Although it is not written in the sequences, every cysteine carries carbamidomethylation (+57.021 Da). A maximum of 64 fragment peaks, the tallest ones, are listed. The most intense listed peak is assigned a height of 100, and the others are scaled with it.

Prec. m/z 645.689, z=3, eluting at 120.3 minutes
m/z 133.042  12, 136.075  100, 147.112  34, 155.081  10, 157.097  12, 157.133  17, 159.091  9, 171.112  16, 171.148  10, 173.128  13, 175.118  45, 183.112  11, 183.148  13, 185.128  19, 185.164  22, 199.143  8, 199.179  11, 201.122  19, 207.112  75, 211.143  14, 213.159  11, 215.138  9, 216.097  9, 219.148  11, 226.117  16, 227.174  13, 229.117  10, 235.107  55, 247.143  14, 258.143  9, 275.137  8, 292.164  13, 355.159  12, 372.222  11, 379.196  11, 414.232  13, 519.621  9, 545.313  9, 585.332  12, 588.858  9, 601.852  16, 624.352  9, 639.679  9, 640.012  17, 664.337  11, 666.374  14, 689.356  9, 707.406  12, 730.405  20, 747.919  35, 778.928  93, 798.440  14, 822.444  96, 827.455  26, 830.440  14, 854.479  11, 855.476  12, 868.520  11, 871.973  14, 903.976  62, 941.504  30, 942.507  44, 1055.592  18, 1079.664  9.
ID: KYSPQEIAMATVTALRR
Estimated probability: 0.99
Mods: none; Formula: C84H143N25O25S; Monoisotopic mass: 1934.0408 Da; Explained intensity: 40%; Backbone bonds with an ion: 8 of 16; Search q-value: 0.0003; Protein match: Fructose-bisphosphate aldolase (ALDOA, A0A671VEZ0); Position in protein: 243-259; Organism: Sparus aurata; Observed mass: 1934.045 Da; Residues whose order the peaks leave open: A8-R16
Peak labels: {"y1": 175.118, "y10^2+": 545.313, "y11^2+": 601.852, "y12^2+": 666.374, "y13^2+": 730.405, "y14^2+": 778.928, "y14^3+": 519.621, "y15^2+": 822.444, "y16^2+": 903.976, "b2": 292.164, "b3": 379.196, "b2-NH3": 275.137, "prec-H2O^3+": 639.679, "prec-NH3^3+": 640.012, "int. PQE": 355.159, "immonium Y": 136.075}

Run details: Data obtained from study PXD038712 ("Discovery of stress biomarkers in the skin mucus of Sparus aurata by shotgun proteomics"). The specimen is from Sparus aurata. Skin mucus diluted, solubilised with DTT/EDTA buffer, cleaned up with a 2D clean-up kit, SP3 preparation, trypsin/LysC digestion; nanoLC C18 (50 cm) on Q Exactive, positive DDA top-10 HCD. Recorded for this sample: material: skin mucus; treatment: hypoxia. The enzyme used for digestion was trypsin. Spectrometer: Q Exactive.